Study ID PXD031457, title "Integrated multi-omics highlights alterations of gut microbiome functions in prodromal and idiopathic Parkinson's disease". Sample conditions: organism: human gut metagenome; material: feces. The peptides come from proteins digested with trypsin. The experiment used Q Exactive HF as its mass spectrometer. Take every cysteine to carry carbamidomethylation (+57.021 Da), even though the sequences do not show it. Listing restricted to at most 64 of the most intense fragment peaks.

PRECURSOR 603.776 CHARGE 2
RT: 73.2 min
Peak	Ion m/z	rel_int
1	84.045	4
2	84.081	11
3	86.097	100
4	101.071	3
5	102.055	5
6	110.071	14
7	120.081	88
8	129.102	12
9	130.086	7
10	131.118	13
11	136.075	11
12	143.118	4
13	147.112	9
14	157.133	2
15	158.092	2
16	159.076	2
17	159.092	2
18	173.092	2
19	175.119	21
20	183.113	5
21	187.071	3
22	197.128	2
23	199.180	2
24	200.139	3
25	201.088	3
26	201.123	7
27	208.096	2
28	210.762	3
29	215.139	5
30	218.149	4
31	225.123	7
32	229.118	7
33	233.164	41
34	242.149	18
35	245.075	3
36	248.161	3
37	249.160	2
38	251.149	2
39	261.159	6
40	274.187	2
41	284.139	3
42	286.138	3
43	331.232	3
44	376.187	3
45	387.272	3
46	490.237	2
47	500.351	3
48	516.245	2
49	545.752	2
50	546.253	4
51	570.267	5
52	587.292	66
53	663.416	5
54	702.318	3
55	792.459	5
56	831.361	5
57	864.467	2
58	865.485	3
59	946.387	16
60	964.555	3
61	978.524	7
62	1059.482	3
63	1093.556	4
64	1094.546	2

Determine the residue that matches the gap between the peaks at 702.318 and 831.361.
The distance between the peaks is 129.043, which fits the residue mass of glutamate (E), 129.043.

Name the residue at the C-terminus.
Arginine, written R.

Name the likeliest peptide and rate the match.
FLN[Deamidated]EDPWER [99%]

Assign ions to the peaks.
E-H2O immonium at 84.045, L/I immonium at 86.097, E immonium at 102.055, F immonium at 120.081, y1-NH3 at 158.092, W immonium at 159.092, y1 at 175.119, LN[Deamidated]-CO internal at 201.123, LN[Deamidated] internal at 229.118, a2 at 233.164, N[Deamidated]E internal at 245.075, b2 at 261.159, PW internal at 284.139, b3 at 376.187, y3 at 490.237, y4-NH3 at 570.267, y4 at 587.292, y5 at 702.318, y6 at 831.361, y7 at 946.387

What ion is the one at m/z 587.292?
What appears at m/z 587.292 is y4, namely the last 4 residues (PWER), charge 1+.

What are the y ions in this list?
y1, y3, y4, y5, y6 and y7.

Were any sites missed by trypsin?
There are none.

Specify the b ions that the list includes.
b2 and b3.